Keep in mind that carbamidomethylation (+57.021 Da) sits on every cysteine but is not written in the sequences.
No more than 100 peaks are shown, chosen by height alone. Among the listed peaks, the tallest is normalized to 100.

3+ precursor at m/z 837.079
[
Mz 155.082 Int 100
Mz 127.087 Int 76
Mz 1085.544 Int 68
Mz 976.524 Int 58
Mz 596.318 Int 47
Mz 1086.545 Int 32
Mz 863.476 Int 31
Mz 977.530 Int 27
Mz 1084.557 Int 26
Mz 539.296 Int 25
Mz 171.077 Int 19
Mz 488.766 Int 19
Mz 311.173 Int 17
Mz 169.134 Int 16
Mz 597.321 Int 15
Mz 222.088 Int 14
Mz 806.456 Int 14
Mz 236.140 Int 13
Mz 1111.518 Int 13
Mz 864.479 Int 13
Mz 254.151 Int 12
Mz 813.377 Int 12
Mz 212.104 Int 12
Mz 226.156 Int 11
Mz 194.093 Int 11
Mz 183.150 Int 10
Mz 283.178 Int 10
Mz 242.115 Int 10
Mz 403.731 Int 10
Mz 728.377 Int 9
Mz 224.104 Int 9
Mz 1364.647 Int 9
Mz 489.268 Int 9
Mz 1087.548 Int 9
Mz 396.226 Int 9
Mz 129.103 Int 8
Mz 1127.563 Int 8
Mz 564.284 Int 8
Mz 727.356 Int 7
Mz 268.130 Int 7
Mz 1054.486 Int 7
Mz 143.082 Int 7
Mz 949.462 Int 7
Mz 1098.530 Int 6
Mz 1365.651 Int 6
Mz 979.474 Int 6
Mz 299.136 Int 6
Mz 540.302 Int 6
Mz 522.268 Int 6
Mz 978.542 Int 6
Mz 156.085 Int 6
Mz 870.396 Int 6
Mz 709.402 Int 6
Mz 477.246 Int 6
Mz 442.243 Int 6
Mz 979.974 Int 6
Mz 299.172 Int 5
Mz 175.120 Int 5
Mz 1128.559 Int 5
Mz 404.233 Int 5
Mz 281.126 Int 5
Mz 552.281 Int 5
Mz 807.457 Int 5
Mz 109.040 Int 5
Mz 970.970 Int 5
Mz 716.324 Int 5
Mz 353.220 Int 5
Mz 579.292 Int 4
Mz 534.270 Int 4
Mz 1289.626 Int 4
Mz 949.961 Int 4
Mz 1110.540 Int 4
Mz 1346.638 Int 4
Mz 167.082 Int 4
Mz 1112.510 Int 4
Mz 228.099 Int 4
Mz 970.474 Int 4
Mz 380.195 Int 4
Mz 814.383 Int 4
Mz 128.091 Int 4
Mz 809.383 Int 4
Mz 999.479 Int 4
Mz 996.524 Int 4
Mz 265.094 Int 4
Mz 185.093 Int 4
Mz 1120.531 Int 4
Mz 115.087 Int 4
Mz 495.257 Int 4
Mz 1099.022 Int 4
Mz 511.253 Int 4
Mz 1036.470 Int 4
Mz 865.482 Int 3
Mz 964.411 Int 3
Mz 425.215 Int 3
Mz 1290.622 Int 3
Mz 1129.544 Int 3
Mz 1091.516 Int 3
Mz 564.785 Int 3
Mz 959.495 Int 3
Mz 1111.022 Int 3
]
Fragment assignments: 127.087 a2, 128.091 a2 iso1, 143.082 internal GP[Oxidation]-CO, 155.082 b2, 156.085 b2 iso1, 167.082 internal PS-H2O, 171.077 internal GP[Oxidation], 175.120 y1, 185.093 internal PS, 224.104 internal GPS-H2O, 226.156 a3, 236.140 b3-H2O, 242.115 internal GPS, 254.151 b3, 268.130 internal GP[Oxidation]P, 283.178 a4, 299.136 internal GPSG, 311.173 b4, 396.226 internal P[Oxidation]PGK, 425.215 y4-NH3, 442.243 y4, 477.246 b6-H2O, 495.257 b6, 511.253 internal P[Oxidation]PGKD, 522.268 y5-NH3, 534.270 b7-H2O, 539.296 y5, 540.302 y5 iso1, 552.281 b7, 579.292 y6-NH3, 596.318 y6, 597.321 y6 iso1, 709.402 y7, 970.474 y20-H2O²⁺, 970.970 y20-H2O²⁺ iso1, 979.474 y20²⁺, 979.974 y20²⁺ iso1, 999.479 y21-NH3²⁺, 1091.516 y23-NH3²⁺, 1111.022 b25-NH3²⁺, 1289.626 y13, 1290.622 y13 iso1, 1346.638 b16-H2O, 1364.647 b16, 1365.651 b16 iso1
Best hit: GPVGPSGP[Oxidation]PGKDGTSGH[Oxidation]P[Oxidation]GP[Oxidation]IGPP[Oxidation]GPR, 0.55 or GPVGPSGP[Oxidation]P[Oxidation]GKDGTSGHP[Oxidation]GP[Oxidation]IGPP[Oxidation]GPR, 0.15 or something unlisted, 0.30
Same sequence; the site is what is uncertain.

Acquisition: Sample source (organism): Homo sapiens. Experimental condition: material: articular cartilage; extract: superficial zone. For digestion, trypsin was used. The instrument used was Q Exactive.